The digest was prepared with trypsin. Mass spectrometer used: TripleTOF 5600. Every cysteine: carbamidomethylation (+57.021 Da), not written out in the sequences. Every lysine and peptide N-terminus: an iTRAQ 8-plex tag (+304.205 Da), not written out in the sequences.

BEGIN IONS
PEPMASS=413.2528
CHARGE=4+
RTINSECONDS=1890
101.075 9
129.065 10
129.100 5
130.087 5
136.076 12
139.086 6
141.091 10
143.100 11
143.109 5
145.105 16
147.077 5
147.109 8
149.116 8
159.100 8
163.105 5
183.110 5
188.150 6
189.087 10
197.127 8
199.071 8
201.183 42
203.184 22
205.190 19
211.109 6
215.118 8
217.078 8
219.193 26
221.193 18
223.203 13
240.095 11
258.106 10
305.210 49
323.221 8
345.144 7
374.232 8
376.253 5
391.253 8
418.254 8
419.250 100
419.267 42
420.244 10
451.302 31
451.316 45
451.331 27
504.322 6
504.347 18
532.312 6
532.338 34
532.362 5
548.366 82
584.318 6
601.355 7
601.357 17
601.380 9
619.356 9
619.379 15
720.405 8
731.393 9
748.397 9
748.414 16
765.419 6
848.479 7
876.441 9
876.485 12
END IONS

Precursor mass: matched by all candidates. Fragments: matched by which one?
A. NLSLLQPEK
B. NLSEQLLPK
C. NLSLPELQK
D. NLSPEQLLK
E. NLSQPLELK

NLSEQLLPK, candidate B.

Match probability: 99%
Fragment assignments:
| m/z | ion |
|---|---|
| 305.210 | intact tag |
| 419.250 | b1 |
| 451.316 | y1 |
| 504.347 | a2 |
| 532.338 | b2 |
| 548.366 | y2 |
| 601.357 | b3-H2O |
| 619.379 | b3 |
| 731.393 | b4-NH3 |
| 748.414 | b4 |
| 848.479 | a5 |
| 876.485 | b5 |